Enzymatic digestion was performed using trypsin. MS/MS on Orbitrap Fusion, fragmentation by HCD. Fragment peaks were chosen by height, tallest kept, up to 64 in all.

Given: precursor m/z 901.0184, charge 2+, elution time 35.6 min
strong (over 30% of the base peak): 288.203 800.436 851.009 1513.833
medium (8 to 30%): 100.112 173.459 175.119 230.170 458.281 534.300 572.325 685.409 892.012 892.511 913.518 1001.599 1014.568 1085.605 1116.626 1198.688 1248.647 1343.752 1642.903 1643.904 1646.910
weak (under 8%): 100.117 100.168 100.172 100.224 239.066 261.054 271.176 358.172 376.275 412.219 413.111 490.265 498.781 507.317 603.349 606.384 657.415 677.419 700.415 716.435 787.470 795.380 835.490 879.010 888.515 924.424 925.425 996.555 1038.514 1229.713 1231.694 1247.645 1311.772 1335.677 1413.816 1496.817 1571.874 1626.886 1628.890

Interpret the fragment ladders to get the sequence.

The 2+ precursor ion, m/z 901.0184, has neutral mass 1800.022 Da.

y series (read from the C-terminus; start 19.018, water plus a proton):
y1 175.119: +156.101 = R
y2 288.203: +113.084 = L/I
y4 490.265: +202.062 = a mass that would fit A + M, or D + S
y5 603.349: +113.084 = L/I
y6 716.435: +113.086 = L/I
y7 787.470: +71.035 = A
y8 888.515: +101.045 = T
y9 1001.599: +113.084 = L/I
y10 1116.626: +115.027 = D
y11 1229.713: +113.087 = L/I
y12 1343.752: +114.039 = N
Final y -> MH+: 457.28 = a mass that would fit D + L/I, or E + V, after taking off the terminal +229.16

b ions, from the N-terminus, starting at a proton (1.007):
b? 458.281: +457.274 = a mass that would fit D + L/I, or E + V, or M + P, after taking off the terminal +229.16
b? 572.325: +114.044 = N
b? 685.409: +113.084 = L/I
b? 800.436: +115.027 = D
b? 913.518: +113.082 = L/I
b? 1014.568: +101.050 = T
b? 1085.605: +71.037 = A
b? 1198.688: +113.083 = L/I
b? 1311.772: +113.084 = L/I
b? 1513.833: +202.061 = a mass that would fit A + M, or D + S
MH+ minus water minus the last b ion: 269.19 = a mass that would fit L/I + R

Partial sequence: [457.274]NLDLTALL[202.061]LR. Mass does not tell L from I, so L stands for either.

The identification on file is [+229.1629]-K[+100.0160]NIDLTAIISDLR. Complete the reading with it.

457.274 Da is [+229.1629]-K[+100.0160], whose residues add up to 457.274.
202.061 Da is SD, whose residues add up to 202.059.
Peptide mass: 1800.020 Da (calculated).

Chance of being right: 0.90
Matched peaks: y2 at 288.203; b4 at 800.436; b11 at 1513.833; y9 at 1001.599; precursor-NH3(2+) at 892.511; b7 at 1085.605; y1 at 175.119; b8 at 1198.688; cleaved tag at 230.170; b1 at 458.281; precursor-H2O(2+) at 892.012; y12 at 1343.752; b2 at 572.325; y10 at 1116.626; b6 at 1014.568; b7-H2O(2+) at 534.300; b3 at 685.409; b5 at 913.518; b9 at 1311.772; b6-H2O(2+) at 498.781; a3 at 657.415; y8 at 888.515; y2-NH3 at 271.176; y11 at 1229.713; y7 at 787.470; b11-NH3 at 1496.817; y6 at 716.435; y5 at 603.349; b6-H2O at 996.555; y4 at 490.265